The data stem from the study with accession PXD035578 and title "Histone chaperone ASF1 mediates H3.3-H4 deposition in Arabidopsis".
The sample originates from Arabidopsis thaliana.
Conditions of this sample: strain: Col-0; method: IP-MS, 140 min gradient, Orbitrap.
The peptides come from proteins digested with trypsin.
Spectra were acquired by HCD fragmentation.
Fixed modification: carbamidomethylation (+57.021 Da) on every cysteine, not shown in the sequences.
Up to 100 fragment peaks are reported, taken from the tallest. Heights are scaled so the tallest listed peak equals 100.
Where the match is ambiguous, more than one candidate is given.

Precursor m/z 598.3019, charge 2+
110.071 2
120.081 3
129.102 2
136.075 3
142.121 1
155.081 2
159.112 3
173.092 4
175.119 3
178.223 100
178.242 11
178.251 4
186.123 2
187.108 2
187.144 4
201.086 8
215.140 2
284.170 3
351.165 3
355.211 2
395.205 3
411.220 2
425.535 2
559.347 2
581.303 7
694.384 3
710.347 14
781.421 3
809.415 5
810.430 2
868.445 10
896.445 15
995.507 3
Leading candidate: EAVSVESVYGR
Assignment confidence: high
Modified residues: none | Elemental formula: C51H82N14O19 | Calculated monoisotopic mass: 1194.5881 Da | Precursor error: +1.0 ppm | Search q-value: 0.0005 | Observed mass: 1194.589 Da
Fragment annotation:
* 175.119 = y1
* 395.205 = y3
* 581.303 = y5
* 710.347 = y6
* 809.415 = y7
* 896.445 = y8
* 995.507 = y9
* 201.086 = b2
* 173.092 = a2
* 136.075 = imm Y